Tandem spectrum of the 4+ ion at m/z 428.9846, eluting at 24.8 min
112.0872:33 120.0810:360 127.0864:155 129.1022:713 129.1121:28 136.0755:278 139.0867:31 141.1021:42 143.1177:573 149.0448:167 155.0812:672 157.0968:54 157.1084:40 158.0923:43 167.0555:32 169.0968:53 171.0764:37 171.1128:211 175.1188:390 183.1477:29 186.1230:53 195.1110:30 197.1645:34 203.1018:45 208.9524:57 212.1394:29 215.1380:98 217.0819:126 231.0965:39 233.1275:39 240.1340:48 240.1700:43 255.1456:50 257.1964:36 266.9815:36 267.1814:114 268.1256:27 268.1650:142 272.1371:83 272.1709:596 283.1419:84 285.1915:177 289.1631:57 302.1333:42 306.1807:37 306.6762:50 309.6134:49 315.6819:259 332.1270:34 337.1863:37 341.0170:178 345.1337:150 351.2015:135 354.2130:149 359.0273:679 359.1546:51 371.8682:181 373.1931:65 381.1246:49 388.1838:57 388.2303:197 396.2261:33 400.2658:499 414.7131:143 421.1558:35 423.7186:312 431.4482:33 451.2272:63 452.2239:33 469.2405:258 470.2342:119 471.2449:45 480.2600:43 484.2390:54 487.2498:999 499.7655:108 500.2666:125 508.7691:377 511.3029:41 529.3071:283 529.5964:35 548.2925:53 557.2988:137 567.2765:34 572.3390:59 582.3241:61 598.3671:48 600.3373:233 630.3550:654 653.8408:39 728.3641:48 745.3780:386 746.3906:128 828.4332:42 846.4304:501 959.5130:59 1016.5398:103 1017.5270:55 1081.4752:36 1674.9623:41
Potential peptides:
#1 KGVSDLPGLTDTEKPR: 99%
PTMs: none
Monoisotopic mass: 1711.9105 Da
Matched intensity: 73%
Bonds covered: 13 of 15
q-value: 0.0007
Protein match: Small ribosomal subunit protein eS6y (RPS6B, P51430)
Protein positions: 118-133
Neutral mass: 1711.909 Da
Order taken from the database: K1-G2, S4-D5
Assignments: 112.0872 = imm(R-NH3), 127.0864 = int. PG-CO, 129.1022 = int. GV-CO, 129.1121 = imm(R), 143.1177 = int. GL-CO, 155.0812 = int. PG, 157.0968 = int. GV, 157.1084 = y1-H2O, 158.0923 = y1-NH3, 169.0968 = b2-NH3, 171.1128 = int. GL, 175.1188 = y1, 186.1230 = b2, 203.1018 = int. TE-CO, 215.1380 = int. LT, 217.0819 = int. TD, 231.0965 = int. TE, 255.1456 = y2-NH3, 257.1964 = a3, 267.1814 = b3-H2O, 268.1650 = b3-NH3, 272.1709 = y2, 285.1915 = b3, 302.1333 = int. VSD, 306.6762 = y5-H2O++, 315.6819 = y5++, 354.2130 = b4-H2O, 359.1546 = int. GVSD, 371.8682 = y10+++, 373.1931 = y6++, 400.2658 = y3, 414.7131 = y7-H2O++, 423.7186 = y7++, 469.2405 = b5-H2O, 480.2600 = y8++, 484.2390 = int. PGLTD, 487.2498 = b5, 499.7655 = y9-H2O++, 500.2666 = y9-H2O++ iso1, 508.7691 = y9++, 511.3029 = y4-H2O, 529.3071 = y4, 548.2925 = y10-H2O++, 557.2988 = y10++, 572.3390 = a6, 582.3241 = b6-H2O, 600.3373 = b6, 630.3550 = y5, 745.3780 = y6, 846.4304 = y7, 959.5130 = y8, 1016.5398 = y9

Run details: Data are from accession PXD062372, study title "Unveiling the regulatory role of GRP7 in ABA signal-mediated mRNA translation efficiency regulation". Source species: Arabidopsis thaliana. Conditions of this sample: material: seedlings, 3 days old; strain: Col-0; genotype: pACTIN2::FLAG-eL18y transgenic; extract: anti-FLAG immunoprecipitate; method: in-gel digest, nanoLC-MS/MS Q Exactive. The proteins underwent trypsin digestion. Fragmentation = HCD.